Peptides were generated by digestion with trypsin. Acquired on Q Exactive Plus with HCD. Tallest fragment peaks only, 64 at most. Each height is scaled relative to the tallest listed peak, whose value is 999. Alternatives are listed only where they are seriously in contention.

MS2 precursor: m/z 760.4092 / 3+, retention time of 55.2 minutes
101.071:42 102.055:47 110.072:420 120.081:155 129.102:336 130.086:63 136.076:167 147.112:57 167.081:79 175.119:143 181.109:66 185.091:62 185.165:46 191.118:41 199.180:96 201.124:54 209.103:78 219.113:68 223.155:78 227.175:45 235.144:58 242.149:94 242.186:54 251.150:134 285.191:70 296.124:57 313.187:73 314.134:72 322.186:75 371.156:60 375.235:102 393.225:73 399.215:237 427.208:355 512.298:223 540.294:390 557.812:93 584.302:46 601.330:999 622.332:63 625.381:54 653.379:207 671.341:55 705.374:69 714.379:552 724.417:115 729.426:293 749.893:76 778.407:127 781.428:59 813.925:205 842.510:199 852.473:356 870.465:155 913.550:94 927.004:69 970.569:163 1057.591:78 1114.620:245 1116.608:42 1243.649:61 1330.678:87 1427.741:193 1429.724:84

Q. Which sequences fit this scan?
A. FAAHLIAGAPSEGSGALKPELSR
Est. probability: 99%
Could also be: none

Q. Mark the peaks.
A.
  175.119 y1
  375.235 y3
  601.330 y5
  729.426 y6
  842.510 y7
  913.550 y8
  970.569 y9
  1057.591 y10
  1114.620 y11
  557.812 y11++
  1243.649 y12
  622.332 y12++
  1330.678 y13
  1427.741 y14
  714.379 y14++
  749.893 y15++
  778.407 y16++
  813.925 y17++
  870.465 y18++
  927.004 y19++
  219.113 b2
  427.208 b4
  540.294 b5
  653.379 b6
  724.417 b7
  781.428 b8
  852.473 b9
  584.302 y5-NH3
  705.374 y14-H2O++
  191.118 a2
  399.215 a4
  512.298 a5
  625.381 a6
  167.081 int PS-H2O
  181.109 int AH-CO
  185.091 int PS
  199.180 int LI-CO
  201.124 int LS
  209.103 int AH
  223.155 int HL-CO
  227.175 int LI
  242.149 int IAG
  242.186 int LK
  251.150 int HL
  296.124 int PSE-H2O
  313.187 int IAGA
  314.134 int PSE
  322.186 int AHL
  371.156 int PSEG
  393.225 int AAHL
  102.055 E immonium
  110.072 H immonium
  120.081 F immonium

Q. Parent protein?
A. Nucleolar complex protein 3 homolog (NOC3L, Q8WTT2), residues 707 to 729.

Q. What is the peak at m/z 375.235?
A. The signal at m/z 375.235 is annotated y3: the last 3 residues (LSR), charge 1+.

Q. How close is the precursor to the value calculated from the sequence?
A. Against the calculated m/z of 760.4096, the error is -0.5 ppm.

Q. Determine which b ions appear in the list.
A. b2, b4, b5, b6, b7, b8 and b9.